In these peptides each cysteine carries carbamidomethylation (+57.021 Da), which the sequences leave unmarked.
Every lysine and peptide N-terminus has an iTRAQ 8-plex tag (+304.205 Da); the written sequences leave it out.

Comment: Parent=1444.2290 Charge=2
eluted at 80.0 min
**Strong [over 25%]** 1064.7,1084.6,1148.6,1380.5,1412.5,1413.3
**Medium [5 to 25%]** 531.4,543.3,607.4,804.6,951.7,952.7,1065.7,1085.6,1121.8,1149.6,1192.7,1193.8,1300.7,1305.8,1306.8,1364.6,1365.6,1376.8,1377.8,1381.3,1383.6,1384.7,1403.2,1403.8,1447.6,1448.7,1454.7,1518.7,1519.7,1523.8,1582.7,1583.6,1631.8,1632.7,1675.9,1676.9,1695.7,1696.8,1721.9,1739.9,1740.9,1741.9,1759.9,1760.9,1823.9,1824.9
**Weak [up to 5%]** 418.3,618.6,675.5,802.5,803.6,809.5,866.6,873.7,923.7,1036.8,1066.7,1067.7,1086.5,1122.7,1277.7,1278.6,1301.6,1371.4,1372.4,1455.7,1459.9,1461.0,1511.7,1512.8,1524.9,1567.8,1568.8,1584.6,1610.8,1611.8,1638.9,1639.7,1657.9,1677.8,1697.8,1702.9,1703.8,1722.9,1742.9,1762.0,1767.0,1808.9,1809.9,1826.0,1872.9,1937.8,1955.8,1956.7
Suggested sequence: LISGEFIGALAM(ox)SEPNAGSDVVSM(ox)R, probability 99%
Calculated monoisotopic mass: 2886.4410 Da | Error: +0.8 ppm | Explained intensity: 45% | Bond coverage: 17 of 24 | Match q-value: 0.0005 | Neutral mass: 2886.443 Da
Matched peaks: 418.3 -> b1; 531.4 -> b2; 607.4 -> y5; 618.6 -> b3; 675.5 -> b4; 804.6 -> b5; 809.5 -> y7; 866.6 -> y8; 923.7 -> a6; 951.7 -> b6; 952.7 -> b6 13C; 1036.8 -> a7; 1064.7 -> b7; 1065.7 -> b7 13C; 1121.8 -> b8; 1122.7 -> b8 13C; 1148.6 -> y11; 1149.6 -> y11 13C; 1192.7 -> b9; 1193.8 -> b9 13C; 1277.7 -> y12; 1278.6 -> y12 13C; 1305.8 -> b10; 1306.8 -> b10 13C; 1364.6 -> y13; 1365.6 -> y13 13C; 1376.8 -> b11; 1377.8 -> b11 13C; 1511.7 -> y14; 1512.8 -> y14 13C; 1523.8 -> b12; 1524.9 -> b12 13C; 1582.7 -> y15; 1583.6 -> y15 13C; 1610.8 -> b13; 1611.8 -> b13 13C; 1695.7 -> y16; 1696.8 -> y16 13C; 1721.9 -> b14-H2O; 1722.9 -> b14-H2O 13C; 1739.9 -> b14; 1740.9 -> b14 13C; 1767.0 -> y17; 1823.9 -> y18; 1824.9 -> y18 13C

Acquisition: Organism: Rattus rattus. Experimental condition: material: INS-1E insulinoma cells; strain: INS-1E. The digesting enzyme was trypsin. Instrument: LTQ Orbitrap Velos, CID. The fragment scans are low resolution (about ±0.5 m/z).